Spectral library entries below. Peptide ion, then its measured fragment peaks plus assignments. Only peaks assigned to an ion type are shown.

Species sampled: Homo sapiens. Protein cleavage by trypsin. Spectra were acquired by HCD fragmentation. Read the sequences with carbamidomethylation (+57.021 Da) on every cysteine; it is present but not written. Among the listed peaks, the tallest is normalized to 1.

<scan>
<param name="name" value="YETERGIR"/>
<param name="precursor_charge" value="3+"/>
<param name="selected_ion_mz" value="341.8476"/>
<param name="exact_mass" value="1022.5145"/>
<mass>102.056 112.088 136.076 143.118 158.093 171.113 175.120 203.104 213.088 231.098 242.654 251.168 265.119 288.204 293.114 306.684 307.179 315.689 345.227 357.209 357.700 366.213 421.729 430.734 484.301 613.343 714.390</mass>
<i>0.070 0.033 1.000 0.044 0.039 0.011 0.147 0.032 0.025 0.019 0.012 0.108 0.115 0.012 0.016 0.026 0.011 0.039 0.079 0.018 0.028 0.495 0.280 0.559 0.044 0.035 0.011</i>
<annotation>"imm E" "imm R-NH3" "imm Y" "int(GI-CO)" "y1-NH3+" "int(GI)" "y1+" "int(ET-CO)" "int(ET-H2O)" "int(ET)" "y4-NH3++" "y4++" "a2+" "y2+" "b2+" "y5-H2O++" "y5-NH3++" "y5++" "y3+" "y6-H2O++" "y6-NH3++" "y6++" "y7-H2O++" "y7++" "y4-NH3+" "y5-NH3+" "y6-NH3+"</annotation>
</scan>
Estimated probability: 0.99

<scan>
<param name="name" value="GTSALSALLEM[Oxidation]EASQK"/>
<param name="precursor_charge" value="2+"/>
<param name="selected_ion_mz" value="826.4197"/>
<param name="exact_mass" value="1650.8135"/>
<mass>129.103 147.113 228.099 299.135 317.146 362.203 412.221 499.253 570.288 683.381 709.320 838.372 887.447 951.452 1000.538 1064.535 1135.569 1158.598 1222.609</mass>
<i>0.109 0.422 0.099 0.530 0.229 0.468 0.247 0.143 0.454 0.171 0.171 0.704 0.429 0.976 0.247 0.598 0.228 0.435 1.000</i>
<annotation>"y1-H2O+" "y1+" "b3-H2O+" "b4-H2O+" "b4+" "y3+" "b5-H2O+" "b6-H2O+" "b7-H2O+" "b8-H2O+" "y6+" "y7+" "y8-CH4SO+" "y8+" "y9-CH4SO+" "y9+" "y10+" "y11-CH4SO+" "y11+"</annotation>
</scan>
Estimated probability: 0.99

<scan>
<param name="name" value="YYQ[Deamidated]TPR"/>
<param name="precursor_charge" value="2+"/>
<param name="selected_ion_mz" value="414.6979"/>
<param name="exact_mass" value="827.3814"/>
<mass>136.076 175.119 255.145 265.116 272.171 293.112 299.139 327.133 356.194 373.219 484.251 502.262 647.312 648.304 665.325</mass>
<i>1.000 0.048 0.097 0.010 0.078 0.014 0.509 0.051 0.011 0.181 0.159 0.701 0.027 0.013 0.458</i>
<annotation>"imm Y" "y1+" "y2-NH3+" "int(YQ[Deamidated]-CO)" "y2+" "int(YQ[Deamidated])" "a2+" "b2+" "y3-NH3+" "y3+" "y4-H2O+" "y4+" "y5-H2O+" "y5-NH3+" "y5+"</annotation>
</scan>
Estimated probability: 0.99

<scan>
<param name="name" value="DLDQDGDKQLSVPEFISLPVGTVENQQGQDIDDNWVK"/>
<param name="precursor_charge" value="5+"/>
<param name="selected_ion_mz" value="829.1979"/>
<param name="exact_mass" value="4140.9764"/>
<mass>120.081 129.102 130.086 147.112 159.091 169.133 186.087 197.128 199.107 201.123 227.102 229.118 243.110 244.092 246.181 254.149 301.112 355.196 374.170 432.258 454.265 487.256 508.218 546.299 564.756 574.286 583.309 599.272 648.804 661.330 687.370 759.290 776.354 844.397 844.882 887.376 889.440 935.445 964.937 1004.465 1015.419 1062.507 1062.995 1071.505 1128.528 1132.527 1172.527 1189.543 1197.524 1215.537 1296.612 1297.598 1300.587 1314.612 1317.601 1559.719</mass>
<i>0.190 0.135 0.111 0.212 0.116 0.159 0.049 0.092 0.141 0.448 0.643 0.307 0.065 0.131 0.164 0.090 0.085 0.079 0.722 0.118 0.177 0.287 0.086 0.227 0.053 0.275 0.196 0.295 0.136 0.264 0.299 0.114 0.797 0.133 0.125 0.094 0.419 0.084 0.052 0.665 0.250 0.085 0.234 0.609 0.168 0.141 0.093 0.774 0.252 0.169 0.260 0.205 0.179 1.000 0.224 0.052</i>
<annotation>"imm F" "y1-H2O+" "y1-NH3+" "y1+" "imm W" "int(VP-CO)" "int(QG)" "int(VP)" "int(PE-CO)" "a2+" "int(PE)" "b2+" "int(NQ)" "int(DQ)" "y2+" "int(PVG)" "int(QDG)" "int(PVGT)" "int(PEF)" "y3+" "int(PVGTV)" "int(PEFI)" "b9++" "y4+" "b10++" "int(PEFIS)" "int(PVGTVE)" "b11-H2O++" "b12-H2O++" "y5+" "int(PEFISL)" "b7+" "y6+" "b15++" "y14++" "b8+" "y7+" "b17-H2O++" "y17-NH3++" "y8+" "b9+" "y19-H2O++" "y19-NH3++" "y19++" "b10+" "y9+" "y10-NH3+" "y10+" "b11-H2O+" "b11+" "b12-H2O+" "b12-NH3+" "y11-NH3+" "b12+" "y11+" "y13+"</annotation>
</scan>
Estimated probability: 0.99

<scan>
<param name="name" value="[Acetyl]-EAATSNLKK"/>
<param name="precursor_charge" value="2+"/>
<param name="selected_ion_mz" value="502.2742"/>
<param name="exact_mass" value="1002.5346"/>
<mass>102.054 129.102 144.065 147.113 215.102 225.087 243.097 275.208 314.131 388.289 493.268 589.364 690.412 743.439 761.449</mass>
<i>0.101 0.388 0.258 0.241 0.454 0.331 0.387 0.265 0.110 0.120 0.388 0.294 0.631 0.111 1.000</i>
<annotation>"imm E" "y1-H2O+" "a1+" "y1+" "a2+" "b2-H2O+" "b2+" "y2+" "b3+" "y3+" "p-H2O++" "y5+" "y6+" "y7-H2O+" "y7+"</annotation>
</scan>
Estimated probability: 0.99